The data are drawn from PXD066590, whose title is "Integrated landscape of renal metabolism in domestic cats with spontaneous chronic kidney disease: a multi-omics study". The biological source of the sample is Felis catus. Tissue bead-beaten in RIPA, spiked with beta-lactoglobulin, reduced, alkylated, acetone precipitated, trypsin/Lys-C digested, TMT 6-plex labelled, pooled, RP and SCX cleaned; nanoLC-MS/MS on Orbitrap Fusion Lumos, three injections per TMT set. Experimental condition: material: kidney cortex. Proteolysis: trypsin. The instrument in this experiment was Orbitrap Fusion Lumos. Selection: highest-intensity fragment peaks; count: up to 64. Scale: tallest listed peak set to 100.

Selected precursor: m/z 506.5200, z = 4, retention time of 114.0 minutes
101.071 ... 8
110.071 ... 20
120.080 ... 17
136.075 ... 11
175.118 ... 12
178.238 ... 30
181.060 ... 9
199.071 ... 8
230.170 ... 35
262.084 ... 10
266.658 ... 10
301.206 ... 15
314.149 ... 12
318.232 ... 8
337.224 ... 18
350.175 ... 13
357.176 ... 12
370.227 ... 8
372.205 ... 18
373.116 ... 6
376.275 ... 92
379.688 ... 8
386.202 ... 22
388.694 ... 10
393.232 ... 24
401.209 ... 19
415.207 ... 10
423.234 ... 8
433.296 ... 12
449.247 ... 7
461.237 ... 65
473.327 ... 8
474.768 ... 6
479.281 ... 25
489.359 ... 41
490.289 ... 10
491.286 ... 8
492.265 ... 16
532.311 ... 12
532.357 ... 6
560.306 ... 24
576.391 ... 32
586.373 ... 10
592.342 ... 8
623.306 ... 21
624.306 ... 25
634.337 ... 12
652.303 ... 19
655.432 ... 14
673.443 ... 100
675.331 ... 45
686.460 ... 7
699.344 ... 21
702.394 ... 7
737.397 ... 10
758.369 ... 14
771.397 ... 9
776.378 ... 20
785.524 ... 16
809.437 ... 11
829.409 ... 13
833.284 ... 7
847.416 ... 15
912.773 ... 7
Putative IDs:
  [+229.1629]-AC[+57.0215]VDTALENM[+15.9949]PSLK[+229.1629] - 99%
Modified residues: a TMT 6/10/11-plex tag on the N-terminus, carbamidomethylation on C2, oxidation on M10 and a TMT 6/10/11-plex tag on K14 | Calculated mass: 2022.0531 Da | Bond coverage: 10 of 13 | Precursor neutral mass: 2022.051 Da | Residues the ladder does not order: L7-M10
Fragment matches:
y1: 376.275
y2: 489.359
y3: 576.391
y4: 673.443
y4^2+: 337.224
b1: 301.206
b2: 461.237
b3: 560.306
b4: 675.331
b5: 776.378
b6: 847.416
y4-H2O: 655.432
b5-H2O: 758.369
b6-H2O: 829.409
a3: 532.311
internal NM[+15.9949]: 262.084
internal LEN: 357.176
intact tag: 230.170